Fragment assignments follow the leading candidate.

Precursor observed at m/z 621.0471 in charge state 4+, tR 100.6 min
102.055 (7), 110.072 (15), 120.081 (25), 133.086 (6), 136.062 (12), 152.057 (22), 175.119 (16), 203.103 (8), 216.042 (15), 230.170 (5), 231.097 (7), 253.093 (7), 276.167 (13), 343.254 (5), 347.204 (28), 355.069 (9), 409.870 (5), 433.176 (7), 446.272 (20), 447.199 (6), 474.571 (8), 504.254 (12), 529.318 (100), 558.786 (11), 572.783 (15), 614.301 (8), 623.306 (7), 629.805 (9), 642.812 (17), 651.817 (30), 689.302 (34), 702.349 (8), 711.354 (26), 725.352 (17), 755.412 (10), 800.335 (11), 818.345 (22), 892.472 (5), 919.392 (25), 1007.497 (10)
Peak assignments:
y1 +R: 175.12
y2 +T: 276.17
y3 +A: 347.20
y4 +V: 446.27
y5 +Y[Phospho]: 689.30
y6 +E: 818.35
y7 +T: 919.39
b1 +[TMT6plex]-I: 343.25
b3 +AD: 529.32
b5 +PE: 755.41
b6 +H: 892.47
b7 +D: 1007.50
b7^2: 504.25
b8^2 +H: 572.78
b9^2 +T: 623.31
b10^2 +G: 651.82
b11^2 +F: 725.35
y6-H2O: 800.34
b9-H2O^2: 614.30
b10-H2O^2: 642.81
int(TE-CO): 203.10
int(TE): 231.10
int(HD): 253.09
imm E: 102.06
imm H: 110.07
imm F: 120.08
imm Y(ph): 216.04
whole tag: 230.17
Matches:
  [TMT6plex]-IADPEHDHTGFLTEY[Phospho]VATR, 0.99
Molecular formula: C104[13C]4H163N27[15N]O37P; Calculated monoisotopic mass: 2480.1576 Da; Precursor error: +0.7 ppm; Share of listed intensity explained: 79%; Cleavages seen: 16 of 18; Source protein: Mitogen-activated protein kinase 3 (MAPK3, P27361); Residues: 190-208

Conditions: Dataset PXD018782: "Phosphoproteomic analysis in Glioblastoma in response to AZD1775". organism=Homo sapiens. Sample details: strain: patient-derived xenograft line GBM22; material: glioblastoma xenograft tumour tissue; health: glioblastoma; method: TMT10plex labelling. Protein digestion was performed with trypsin. Fragmentation mode: HCD.